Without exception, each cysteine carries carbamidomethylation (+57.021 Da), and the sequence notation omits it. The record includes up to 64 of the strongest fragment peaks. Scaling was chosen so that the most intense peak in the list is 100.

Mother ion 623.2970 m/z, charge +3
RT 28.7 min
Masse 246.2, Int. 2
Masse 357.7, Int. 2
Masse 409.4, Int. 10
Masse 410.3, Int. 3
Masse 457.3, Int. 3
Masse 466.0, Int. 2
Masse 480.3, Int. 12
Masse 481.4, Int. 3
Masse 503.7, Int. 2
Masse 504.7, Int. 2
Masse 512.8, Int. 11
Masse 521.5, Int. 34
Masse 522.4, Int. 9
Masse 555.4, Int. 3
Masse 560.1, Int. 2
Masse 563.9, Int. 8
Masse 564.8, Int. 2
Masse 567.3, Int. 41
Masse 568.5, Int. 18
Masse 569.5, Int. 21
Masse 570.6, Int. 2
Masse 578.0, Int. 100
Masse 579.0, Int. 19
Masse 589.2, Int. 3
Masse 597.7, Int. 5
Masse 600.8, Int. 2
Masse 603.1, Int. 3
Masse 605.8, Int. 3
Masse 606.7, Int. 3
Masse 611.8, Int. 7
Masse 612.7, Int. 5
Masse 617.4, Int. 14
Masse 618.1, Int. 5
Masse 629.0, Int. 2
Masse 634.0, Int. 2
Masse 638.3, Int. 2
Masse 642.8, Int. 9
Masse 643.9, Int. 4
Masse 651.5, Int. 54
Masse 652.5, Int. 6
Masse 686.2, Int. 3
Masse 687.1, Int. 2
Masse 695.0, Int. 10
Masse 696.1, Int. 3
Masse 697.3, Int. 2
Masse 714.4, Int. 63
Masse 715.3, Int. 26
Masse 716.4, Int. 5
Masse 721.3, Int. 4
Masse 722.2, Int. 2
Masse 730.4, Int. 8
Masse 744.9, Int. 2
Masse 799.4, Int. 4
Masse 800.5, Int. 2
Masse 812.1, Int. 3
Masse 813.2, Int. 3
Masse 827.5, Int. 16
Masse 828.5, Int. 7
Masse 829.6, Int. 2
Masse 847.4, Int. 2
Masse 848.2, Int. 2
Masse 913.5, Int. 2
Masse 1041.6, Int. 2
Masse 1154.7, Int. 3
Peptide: KDHADTMNQLFSAYAR (prob. 99%)
Modified residues: none; Formula: C80H122N24O26S; Precursor mass error: +0.5 ppm; Explained intensity: 69%; Bond coverage: 8 of 15; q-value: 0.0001; Precursor neutral mass: 1866.869 Da; Order taken from the database: K1-T6, F11-S12, A15-R16
Ion assignments: 246.2: y2; 409.4: y3; 410.3: y3+i; 457.3: b8²⁺; 480.3: y4; 481.4: y4+i; 521.5: b9²⁺; 567.3: y5 or b5; 578.0: b10²⁺; 600.8: y10²⁺; 617.4: precursor-H2O³⁺; 651.5: y11²⁺ or b11²⁺; 695.0: b12²⁺; 714.4: y6; 715.3: y6+i; 730.4: b13²⁺; 799.4: b7; 800.5: b7+i; 812.1: b14²⁺; 827.5: y7; 828.5: y7+i; 913.5: b8; 1041.6: b9; 1154.7: b10

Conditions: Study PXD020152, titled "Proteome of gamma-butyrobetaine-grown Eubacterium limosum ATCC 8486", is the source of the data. The biological material was derived from Eubacterium limosum. Cells lysed (RIPA, urea/thiourea), TCA precipitated, reduced, alkylated, trypsin digested; online 2D LC (high-pH C18 in 8 fractions, then low-pH C18) on Orbitrap Fusion, data-dependent MS/MS. Conditions of this sample: strain: ATCC 8486; genome: CP019962.1; material: cells; treatment: gamma-butyrobetaine as growth substrate; dose: 50 mM; medium: defined anaerobic low salt medium. Proteolysis was carried out with trypsin. Instrument used: Orbitrap Fusion. Expect fragment mass errors of up to 0.5 m/z.